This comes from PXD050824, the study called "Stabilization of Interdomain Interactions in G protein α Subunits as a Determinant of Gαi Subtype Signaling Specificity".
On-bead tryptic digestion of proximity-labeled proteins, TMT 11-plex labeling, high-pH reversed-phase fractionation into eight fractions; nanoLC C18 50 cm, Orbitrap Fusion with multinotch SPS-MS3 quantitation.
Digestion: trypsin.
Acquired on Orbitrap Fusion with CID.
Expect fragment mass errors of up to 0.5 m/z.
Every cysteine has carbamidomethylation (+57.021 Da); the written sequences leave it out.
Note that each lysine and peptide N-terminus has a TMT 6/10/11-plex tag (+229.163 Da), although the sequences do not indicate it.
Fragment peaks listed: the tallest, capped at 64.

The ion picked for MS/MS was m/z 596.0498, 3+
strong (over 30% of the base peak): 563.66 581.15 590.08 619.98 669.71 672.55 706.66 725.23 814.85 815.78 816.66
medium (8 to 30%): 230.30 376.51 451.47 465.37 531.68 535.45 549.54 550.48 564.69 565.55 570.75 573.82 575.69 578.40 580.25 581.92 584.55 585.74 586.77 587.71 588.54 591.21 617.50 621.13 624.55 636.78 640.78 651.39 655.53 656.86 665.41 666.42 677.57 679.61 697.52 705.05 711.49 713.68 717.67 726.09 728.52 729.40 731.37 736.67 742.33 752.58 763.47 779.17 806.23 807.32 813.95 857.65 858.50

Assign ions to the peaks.
m/z 857.65: y7
m/z 728.52: y10 2+ +LQK
m/z 465.37: b4 2+
m/z 563.66: b6 2+ +PV
m/z 619.98: b7 2+ +L
m/z 725.23: b9 2+ +PL
m/z 590.08: precursor-H2O 3+
m/z 858.50: y7 isotope

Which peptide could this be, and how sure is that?
TLQKPVLPLYR
Confidence: 95%
Runners-up: nothing close

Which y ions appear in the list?
y7 and y10.

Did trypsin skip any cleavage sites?
Missed cleavages: none.

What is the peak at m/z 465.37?
That peak, m/z 465.37, is b4 2+: the first 4 residues (TLQK), charge 2+.